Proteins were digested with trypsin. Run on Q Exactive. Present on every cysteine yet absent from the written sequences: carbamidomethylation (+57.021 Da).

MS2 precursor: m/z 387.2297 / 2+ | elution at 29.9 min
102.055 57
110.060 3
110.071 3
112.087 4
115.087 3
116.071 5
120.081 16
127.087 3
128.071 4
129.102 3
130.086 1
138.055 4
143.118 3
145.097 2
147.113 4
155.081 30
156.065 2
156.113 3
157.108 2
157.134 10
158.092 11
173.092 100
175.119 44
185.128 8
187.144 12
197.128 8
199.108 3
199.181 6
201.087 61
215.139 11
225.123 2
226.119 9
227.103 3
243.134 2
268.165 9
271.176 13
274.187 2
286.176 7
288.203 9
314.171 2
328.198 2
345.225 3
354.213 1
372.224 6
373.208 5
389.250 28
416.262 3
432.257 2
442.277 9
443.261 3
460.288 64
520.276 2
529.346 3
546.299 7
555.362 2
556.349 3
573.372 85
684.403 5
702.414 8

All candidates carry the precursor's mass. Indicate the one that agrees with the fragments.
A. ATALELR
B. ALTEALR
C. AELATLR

C, which is AELATLR.

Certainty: 0.99
Peak annotations:
- Imm-E, 102.055
- Imm-R-NH3, 112.087
- y1-H2O, 157.108
- int LA-CO, 157.134
- y1-NH3, 158.092
- a2, 173.092
- y1, 175.119
- int LA, 185.128
- int TL-CO, 187.144
- int TL-H2O, 197.128
- b2, 201.087
- int TL, 215.139
- int EL-H2O, 225.123
- int EL, 243.134
- y2-NH3, 271.176
- a3, 286.176
- y2, 288.203
- b3, 314.171
- y3-NH3, 372.224
- y3, 389.250
- y4-H2O, 442.277
- y4-NH3, 443.261
- y4, 460.288
- y5-H2O, 555.362
- y5-NH3, 556.349
- y5, 573.372
- y6-H2O, 684.403
- y6, 702.414